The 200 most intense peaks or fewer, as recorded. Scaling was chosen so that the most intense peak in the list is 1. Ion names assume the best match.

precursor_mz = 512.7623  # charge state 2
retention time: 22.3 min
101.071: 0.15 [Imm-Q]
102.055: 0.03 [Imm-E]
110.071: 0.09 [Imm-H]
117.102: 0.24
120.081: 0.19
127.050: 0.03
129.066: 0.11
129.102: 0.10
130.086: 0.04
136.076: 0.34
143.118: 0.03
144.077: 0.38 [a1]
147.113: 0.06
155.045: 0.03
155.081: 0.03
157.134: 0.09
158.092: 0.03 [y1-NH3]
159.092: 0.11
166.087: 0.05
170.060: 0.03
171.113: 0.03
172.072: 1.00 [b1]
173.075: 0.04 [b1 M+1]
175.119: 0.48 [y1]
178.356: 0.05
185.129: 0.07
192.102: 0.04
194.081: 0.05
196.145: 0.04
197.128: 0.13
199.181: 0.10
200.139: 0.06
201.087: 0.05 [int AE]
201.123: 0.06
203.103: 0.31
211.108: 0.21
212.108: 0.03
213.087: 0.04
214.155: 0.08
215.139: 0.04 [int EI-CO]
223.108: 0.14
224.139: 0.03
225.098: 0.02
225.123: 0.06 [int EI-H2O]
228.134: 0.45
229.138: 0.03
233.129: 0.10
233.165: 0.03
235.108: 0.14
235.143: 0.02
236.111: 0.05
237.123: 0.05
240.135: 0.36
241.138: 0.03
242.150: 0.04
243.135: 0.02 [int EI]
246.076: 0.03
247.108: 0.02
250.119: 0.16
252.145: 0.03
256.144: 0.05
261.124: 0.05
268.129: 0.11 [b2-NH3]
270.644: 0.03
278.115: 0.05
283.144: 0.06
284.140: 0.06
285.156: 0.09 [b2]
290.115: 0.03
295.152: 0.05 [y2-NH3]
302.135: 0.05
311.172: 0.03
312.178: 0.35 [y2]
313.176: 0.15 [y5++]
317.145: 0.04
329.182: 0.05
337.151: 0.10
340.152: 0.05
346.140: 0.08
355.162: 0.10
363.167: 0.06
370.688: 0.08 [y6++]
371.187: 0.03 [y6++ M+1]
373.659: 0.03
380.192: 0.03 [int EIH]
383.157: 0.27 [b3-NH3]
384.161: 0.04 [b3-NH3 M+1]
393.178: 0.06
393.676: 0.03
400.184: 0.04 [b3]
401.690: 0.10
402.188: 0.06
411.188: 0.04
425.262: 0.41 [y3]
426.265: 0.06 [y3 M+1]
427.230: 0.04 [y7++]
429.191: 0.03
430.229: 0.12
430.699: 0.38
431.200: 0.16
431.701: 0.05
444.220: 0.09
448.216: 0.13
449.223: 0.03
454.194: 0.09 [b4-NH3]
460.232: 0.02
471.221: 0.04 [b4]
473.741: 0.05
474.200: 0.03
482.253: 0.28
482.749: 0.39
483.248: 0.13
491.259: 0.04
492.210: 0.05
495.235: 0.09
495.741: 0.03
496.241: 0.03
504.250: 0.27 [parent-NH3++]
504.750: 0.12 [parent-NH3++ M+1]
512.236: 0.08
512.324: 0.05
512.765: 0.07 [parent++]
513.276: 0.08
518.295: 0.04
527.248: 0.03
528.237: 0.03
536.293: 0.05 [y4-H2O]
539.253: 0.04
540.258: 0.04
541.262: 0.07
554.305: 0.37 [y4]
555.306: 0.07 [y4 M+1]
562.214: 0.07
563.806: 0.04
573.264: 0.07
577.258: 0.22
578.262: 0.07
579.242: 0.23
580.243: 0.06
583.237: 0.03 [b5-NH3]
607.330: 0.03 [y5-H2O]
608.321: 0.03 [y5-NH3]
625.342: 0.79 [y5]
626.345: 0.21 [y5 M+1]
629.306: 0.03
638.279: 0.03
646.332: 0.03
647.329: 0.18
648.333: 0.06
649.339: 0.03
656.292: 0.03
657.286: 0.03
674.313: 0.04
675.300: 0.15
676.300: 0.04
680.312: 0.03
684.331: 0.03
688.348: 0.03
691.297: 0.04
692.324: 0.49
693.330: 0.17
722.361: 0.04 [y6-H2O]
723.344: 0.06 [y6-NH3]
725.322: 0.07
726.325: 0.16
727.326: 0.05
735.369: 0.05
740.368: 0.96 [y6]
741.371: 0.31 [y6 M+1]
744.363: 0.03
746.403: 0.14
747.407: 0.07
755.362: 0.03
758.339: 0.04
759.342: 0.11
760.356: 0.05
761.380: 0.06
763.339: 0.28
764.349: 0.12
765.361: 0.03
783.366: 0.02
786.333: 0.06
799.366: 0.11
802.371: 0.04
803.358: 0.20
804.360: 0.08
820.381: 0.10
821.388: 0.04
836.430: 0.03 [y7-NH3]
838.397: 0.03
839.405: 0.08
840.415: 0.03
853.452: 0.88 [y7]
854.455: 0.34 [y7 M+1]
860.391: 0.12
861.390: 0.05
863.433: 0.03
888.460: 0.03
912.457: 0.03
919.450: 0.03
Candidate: [Carbamyl]-QLDAEIHR
Est. probability: 90%
Modified residues: carbamylation on the N-terminus; Calculated monoisotopic mass: 1023.5098 Da; Precursor error: +0.3 ppm; Explained intensity: 41%; Residues whose order the peaks leave open: none

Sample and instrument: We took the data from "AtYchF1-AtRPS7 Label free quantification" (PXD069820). The specimen is from Arabidopsis thaliana. Proteins were digested with trypsin. The measurements used Orbitrap Fusion Lumos as the mass spectrometer and HCD for fragmentation.